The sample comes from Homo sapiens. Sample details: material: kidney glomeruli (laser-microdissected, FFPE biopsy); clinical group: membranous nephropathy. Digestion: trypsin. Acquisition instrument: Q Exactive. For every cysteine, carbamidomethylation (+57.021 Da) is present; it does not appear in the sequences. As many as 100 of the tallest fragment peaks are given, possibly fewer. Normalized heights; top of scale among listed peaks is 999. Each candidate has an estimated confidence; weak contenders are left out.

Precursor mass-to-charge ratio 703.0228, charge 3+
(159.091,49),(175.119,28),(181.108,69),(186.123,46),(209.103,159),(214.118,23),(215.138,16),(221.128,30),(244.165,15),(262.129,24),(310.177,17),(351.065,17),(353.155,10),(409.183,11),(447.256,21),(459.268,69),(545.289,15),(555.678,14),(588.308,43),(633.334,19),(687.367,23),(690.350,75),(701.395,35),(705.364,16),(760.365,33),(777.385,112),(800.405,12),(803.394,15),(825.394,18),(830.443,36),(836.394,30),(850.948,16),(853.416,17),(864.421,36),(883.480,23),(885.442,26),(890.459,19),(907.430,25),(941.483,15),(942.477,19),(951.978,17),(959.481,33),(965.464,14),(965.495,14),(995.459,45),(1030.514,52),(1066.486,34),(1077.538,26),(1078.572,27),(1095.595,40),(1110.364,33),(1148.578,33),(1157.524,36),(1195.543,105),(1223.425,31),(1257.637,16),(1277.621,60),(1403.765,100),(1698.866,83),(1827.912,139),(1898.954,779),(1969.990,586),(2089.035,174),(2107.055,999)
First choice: HAAEVARDNLAEELEGVAGR (0.99)
Molecular formula: C87H143N29O32 | Calculated monoisotopic mass: 2106.0454 Da | Cleavages seen: 14 of 19 | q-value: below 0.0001 | Neutral mass: 2106.047 Da
Ions assigned: 175.119 [y(1)], 459.268 [y(5)], 588.308 [y(6)], 701.395 [y(7)], 830.443 [y(8)], 959.481 [y(9)], 1030.514 [y(10)], 1257.637 [y(12)], 800.405 [y(15)(2+)], 1698.866 [y(16)], 1827.912 [y(17)], 1898.954 [y(18)], 1969.990 [y(19)], 209.103 [b(2)], 409.183 [b(4)], 1077.538 [b(10)], 1148.578 [b(11)], 1277.621 [b(12)], 853.416 [b(16)(2+)], 262.129 [b(3)-H2O], 181.108 [a(2)], 2107.055 [p]